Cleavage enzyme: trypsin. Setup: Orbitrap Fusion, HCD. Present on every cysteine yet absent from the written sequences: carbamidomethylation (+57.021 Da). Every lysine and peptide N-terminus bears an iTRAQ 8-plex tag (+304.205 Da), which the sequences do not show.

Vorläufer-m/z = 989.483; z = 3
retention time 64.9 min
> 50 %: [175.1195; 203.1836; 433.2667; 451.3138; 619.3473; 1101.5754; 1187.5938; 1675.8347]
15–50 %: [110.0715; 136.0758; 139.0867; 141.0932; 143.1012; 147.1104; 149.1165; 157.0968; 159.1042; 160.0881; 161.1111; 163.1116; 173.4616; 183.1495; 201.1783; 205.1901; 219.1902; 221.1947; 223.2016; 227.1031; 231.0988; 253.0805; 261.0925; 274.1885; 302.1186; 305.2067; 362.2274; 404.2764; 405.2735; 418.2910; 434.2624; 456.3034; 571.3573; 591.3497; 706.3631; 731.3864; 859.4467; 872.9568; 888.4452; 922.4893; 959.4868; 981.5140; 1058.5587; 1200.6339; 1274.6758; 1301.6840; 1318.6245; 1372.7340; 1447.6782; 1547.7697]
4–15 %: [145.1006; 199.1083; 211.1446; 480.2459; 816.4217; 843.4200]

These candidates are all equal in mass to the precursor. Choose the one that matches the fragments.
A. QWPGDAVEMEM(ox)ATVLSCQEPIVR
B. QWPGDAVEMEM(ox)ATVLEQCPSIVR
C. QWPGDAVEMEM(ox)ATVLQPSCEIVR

The answer is B, QWPGDAVEMEM(ox)ATVLEQCPSIVR. How many b and y ions match? 14 for A, 17 for B and 14 for C.

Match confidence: 95%
Marked peaks: y1 = 175.1195, y2 = 274.1885, y5 = 571.3573, y6 = 731.3864, y7 = 859.4467, y9 = 1101.5754, y10 = 1200.6339, y11 = 1301.6840, y12 = 1372.7340, b1 = 433.2667, b2 = 619.3473, b5 = 888.4452, b6 = 959.4868, b7 = 1058.5587, b8 = 1187.5938, b9 = 1318.6245, b10 = 1447.6782, a1 = 405.2735, a2 = 591.3497